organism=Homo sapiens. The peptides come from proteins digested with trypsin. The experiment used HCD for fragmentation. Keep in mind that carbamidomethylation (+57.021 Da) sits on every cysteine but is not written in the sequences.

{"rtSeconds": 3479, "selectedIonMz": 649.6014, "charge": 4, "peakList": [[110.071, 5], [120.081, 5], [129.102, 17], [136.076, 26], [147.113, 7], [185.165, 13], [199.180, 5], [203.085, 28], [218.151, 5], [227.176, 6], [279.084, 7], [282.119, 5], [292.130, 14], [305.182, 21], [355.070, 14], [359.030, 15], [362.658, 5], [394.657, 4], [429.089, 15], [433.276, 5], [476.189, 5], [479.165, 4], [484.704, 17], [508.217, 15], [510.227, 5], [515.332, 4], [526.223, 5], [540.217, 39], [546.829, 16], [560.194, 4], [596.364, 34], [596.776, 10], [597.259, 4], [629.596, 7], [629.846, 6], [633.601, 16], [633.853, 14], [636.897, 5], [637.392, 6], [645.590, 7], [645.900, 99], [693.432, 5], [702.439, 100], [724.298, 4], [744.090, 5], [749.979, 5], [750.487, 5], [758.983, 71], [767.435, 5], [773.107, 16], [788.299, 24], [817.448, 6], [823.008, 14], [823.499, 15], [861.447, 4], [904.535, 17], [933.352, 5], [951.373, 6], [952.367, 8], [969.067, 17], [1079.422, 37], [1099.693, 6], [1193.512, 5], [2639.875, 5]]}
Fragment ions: 147.113 = y(1) | 218.151 = y(2) | 305.182 = y(3) | 433.276 = y(4) | 546.829 = y(10)^2 | 596.364 = y(11)^2 | 645.900 = y(12)^2 | 702.439 = y(13)^2 | 758.983 = y(14)^2 | 823.008 = y(15)^2 | 904.535 = y(16)^2 | 969.067 = y(17)^2 | 744.090 = y(20)^3 | 773.107 = y(21)^3 | 279.084 = b(2) | 560.194 = b(5) | 788.299 = b(7) | 394.657 = b(7)^2 | 951.373 = b(8) | 476.189 = b(8)^2 | 1079.422 = b(9) | 540.217 = b(9)^2 | 129.102 = y(1)-H2O | 636.897 = y(12)-H2O^2 | 637.392 = y(12)-NH3^2 | 693.432 = y(13)-H2O^2 | 749.979 = y(14)-H2O^2 | 933.352 = b(8)-H2O | 633.601 = precursor-CH4SO^4 | 199.180 = internal-IL-CO | 227.176 = internal-IL | 282.119 = internal-SGH | 292.130 = internal-YQ | 110.071 = H immonium | 120.081 = F immonium | 136.076 = Y immonium | 633.853 = precursor-CH4SO^4 13C | 750.487 = y(14)-H2O^2 13C
Candidates, best first: {"M[Oxidation]MSGHVEYQILVVTRLAAFKSAK": 0.80, "MM[Oxidation]SGHVEYQILVVTRLAAFKSAK": 0.20}
Protein match: HCLS1-binding protein 3 (HS1BP3, Q53T59) | Protein positions: 34-56